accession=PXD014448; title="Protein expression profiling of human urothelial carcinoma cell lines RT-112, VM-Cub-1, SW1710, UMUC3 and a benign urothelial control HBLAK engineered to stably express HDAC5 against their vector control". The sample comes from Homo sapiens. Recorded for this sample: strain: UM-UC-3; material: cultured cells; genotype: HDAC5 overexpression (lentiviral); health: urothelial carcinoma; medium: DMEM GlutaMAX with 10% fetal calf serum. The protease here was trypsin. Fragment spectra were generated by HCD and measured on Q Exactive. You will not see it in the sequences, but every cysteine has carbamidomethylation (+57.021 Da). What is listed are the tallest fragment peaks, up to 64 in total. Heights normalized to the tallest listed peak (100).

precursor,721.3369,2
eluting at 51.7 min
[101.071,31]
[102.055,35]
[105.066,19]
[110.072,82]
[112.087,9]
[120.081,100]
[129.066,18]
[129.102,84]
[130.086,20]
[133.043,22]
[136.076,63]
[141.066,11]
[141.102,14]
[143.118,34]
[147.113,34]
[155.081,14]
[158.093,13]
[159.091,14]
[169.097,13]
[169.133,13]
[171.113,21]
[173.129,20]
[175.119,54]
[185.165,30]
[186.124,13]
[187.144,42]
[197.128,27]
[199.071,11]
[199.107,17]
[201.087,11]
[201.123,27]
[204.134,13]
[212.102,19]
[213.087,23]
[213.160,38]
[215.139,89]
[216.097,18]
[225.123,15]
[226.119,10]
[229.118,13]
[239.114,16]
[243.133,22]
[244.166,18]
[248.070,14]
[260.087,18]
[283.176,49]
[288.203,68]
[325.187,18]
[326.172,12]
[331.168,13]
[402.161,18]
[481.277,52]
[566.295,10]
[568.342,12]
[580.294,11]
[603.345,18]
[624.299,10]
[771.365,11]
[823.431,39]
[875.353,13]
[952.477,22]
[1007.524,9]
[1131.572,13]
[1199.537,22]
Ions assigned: 175.119 [y1 +R] | 288.203 [y2 +L] | 603.345 [y5 +SID] | 823.431 [y7 +GY] | 952.477 [y8 +E] | 1199.537 [y10 +SC] | 243.133 [b2 +EL] | 158.093 [y1-17] | 225.123 [b2-18] | 102.055 [a1] | 215.139 [a2] | 112.087 [R-17 immonium] | 133.043 [C(cam) immonium] | 136.076 [Y immonium]
Possible peptides:
  ELSCEGYSIDLR, probability 0.99
PTMs: only the fixed ones
Calculated mass: 1440.6555 Da
Precursor mass error: +2.6 ppm
Share of listed intensity explained: 29%
Cleavages seen: 6 of 11
Species: Homo sapiens
Precursor neutral mass: 1440.659 Da